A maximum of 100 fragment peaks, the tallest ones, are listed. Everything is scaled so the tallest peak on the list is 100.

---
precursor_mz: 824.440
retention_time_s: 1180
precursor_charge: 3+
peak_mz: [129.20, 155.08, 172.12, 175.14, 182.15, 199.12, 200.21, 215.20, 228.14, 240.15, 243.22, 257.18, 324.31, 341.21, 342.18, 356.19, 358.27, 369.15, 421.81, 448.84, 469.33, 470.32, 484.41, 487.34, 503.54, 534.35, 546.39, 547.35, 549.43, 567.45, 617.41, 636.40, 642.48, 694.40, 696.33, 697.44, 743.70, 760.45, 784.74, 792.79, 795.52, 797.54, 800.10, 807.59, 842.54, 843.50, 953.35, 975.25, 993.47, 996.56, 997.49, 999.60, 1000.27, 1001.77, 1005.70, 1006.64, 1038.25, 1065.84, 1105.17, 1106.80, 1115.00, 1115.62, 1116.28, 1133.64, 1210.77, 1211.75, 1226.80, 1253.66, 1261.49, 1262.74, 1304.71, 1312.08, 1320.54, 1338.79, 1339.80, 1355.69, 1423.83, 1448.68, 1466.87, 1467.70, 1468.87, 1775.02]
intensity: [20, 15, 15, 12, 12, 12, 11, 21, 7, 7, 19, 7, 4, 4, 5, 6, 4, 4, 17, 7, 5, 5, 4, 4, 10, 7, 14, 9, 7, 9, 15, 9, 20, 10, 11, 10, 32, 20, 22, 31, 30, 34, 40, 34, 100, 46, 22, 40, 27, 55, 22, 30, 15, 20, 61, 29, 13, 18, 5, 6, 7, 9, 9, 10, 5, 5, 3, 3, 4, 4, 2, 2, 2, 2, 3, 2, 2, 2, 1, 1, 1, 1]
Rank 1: EIVQQVKQQEQKYPQGVASQR (prob. 0.99)
Modified residues: none
Elemental formula: C106H175N33O35
Monoisotopic mass: 2470.2928 Da
Share of listed intensity explained: 40%
Backbone bonds with an ion: 11 of 20
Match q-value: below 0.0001
Organism: Homo sapiens
Precursor neutral mass: 2470.298 Da
Stretches of unproven order: E1-I2, Q5-V6, K7-Q9, P14-Q15, G16-Q20
Ion assignments:
  175.14 y1
  215.20 a2
  243.22 b2
  324.31 b3-H2O
  342.18 b3
  503.54 y9^2
  567.45 y10^2
  617.41 y6
  696.33 y12^2
  797.54 a7
  807.59 b7-H2O
  842.54 y8
  843.50 y8 isotope
  1001.77 y17^2
  1005.70 y9
  1006.64 y9 isotope
  1065.84 y18^2
  1115.00 y19^2
  1133.64 y10
  1210.77 b10
  1338.79 b11
  1466.87 b12
  1467.70 b12 isotope
  1775.02 y15

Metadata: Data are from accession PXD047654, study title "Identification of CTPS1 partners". Sample from Homo sapiens. Conditions of this sample: strain: HEK293T; material: cells; extract: GFP-Trap immunoprecipitate, on-bead tryptic digest. Enzyme: trypsin. Instrument: Orbitrap Fusion, HCD. Fragment m/z values are accurate only to about 0.5.